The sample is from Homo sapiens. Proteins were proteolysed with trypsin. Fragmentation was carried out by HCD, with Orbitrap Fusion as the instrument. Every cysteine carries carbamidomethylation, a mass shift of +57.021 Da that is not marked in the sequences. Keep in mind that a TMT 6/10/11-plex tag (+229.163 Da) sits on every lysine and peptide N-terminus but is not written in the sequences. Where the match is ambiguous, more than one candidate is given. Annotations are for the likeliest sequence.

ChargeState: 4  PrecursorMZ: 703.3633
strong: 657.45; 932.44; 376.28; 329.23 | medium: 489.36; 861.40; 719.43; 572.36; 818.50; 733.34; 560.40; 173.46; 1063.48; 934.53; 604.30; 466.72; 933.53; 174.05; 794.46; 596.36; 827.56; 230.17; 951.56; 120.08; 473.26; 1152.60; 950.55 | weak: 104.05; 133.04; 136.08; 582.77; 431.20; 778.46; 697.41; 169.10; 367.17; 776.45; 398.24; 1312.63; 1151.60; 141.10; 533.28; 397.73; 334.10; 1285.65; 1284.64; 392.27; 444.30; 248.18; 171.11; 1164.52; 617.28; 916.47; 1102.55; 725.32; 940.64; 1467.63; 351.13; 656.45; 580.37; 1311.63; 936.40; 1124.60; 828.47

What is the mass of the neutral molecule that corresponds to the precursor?
The expression (m/z − 1.00728) × 4 evaluates to 2809.424 Da.

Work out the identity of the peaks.
y1 376.28
y2 489.36
y3 560.40
y4 657.45
y4(2+) 329.23
y6 827.56
y7 940.64
b2 473.26
b3 604.30
b4 733.34
b5 861.40
b6 932.44
b7 1063.48
b8 1164.52
b11 1467.63
internal PA-CO 141.10
internal PA 169.10
internal LG 171.11
M immonium 104.05
intact tag 230.17

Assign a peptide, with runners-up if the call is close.
#1 QDMEQAMTSSEMANSLGLPALK (strong, 90%)

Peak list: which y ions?
y1, y2, y3, y4, y6 and y7.

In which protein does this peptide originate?
ADP-ribosylation factor-like protein 1 (ARL1, P40616), residues 128 to 149.